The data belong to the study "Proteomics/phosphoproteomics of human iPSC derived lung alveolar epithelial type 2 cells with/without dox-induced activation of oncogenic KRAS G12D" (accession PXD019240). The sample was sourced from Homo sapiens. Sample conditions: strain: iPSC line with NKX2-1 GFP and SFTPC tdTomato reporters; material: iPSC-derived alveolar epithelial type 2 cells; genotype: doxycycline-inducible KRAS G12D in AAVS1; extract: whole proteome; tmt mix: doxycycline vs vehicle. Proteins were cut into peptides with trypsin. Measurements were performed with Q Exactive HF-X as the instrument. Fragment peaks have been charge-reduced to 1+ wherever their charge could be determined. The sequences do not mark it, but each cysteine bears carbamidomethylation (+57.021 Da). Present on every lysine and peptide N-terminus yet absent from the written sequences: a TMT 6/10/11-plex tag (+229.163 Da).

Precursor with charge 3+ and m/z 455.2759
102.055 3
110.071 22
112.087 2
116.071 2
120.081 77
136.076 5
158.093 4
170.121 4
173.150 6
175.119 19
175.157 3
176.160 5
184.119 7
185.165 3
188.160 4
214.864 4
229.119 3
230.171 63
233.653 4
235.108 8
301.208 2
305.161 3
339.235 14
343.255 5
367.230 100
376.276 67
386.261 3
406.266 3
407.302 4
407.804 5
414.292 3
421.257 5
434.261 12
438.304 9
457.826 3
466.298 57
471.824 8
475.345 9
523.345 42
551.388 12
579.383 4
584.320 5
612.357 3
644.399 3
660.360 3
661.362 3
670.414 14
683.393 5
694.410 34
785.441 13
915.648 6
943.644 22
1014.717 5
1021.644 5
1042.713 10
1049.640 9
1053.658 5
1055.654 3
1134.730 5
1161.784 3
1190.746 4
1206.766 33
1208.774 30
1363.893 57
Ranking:
1) HVIDFFK (near certain, 99%)
Modified residues: only the fixed ones
Molecular formula: C61[13C]8H104N12[15N]2O14
Precursor mass error: -0.5 ppm
Bonds covered: 6 of 6
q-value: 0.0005
Observed mass: 1362.806 Da
Interpreted peaks: 110.071 imm. H, 120.081 imm. F, 184.119 b(1)++, 229.119 int(ID), 230.171 intact tag, 233.653 b(2)++, 339.235 a(1), 367.230 b(1), 376.276 y(1), 438.304 a(2), 466.298 b(2), 523.345 y(2), 551.388 a(3), 579.383 b(3), 670.414 y(3), 694.410 b(4), 785.441 y(4)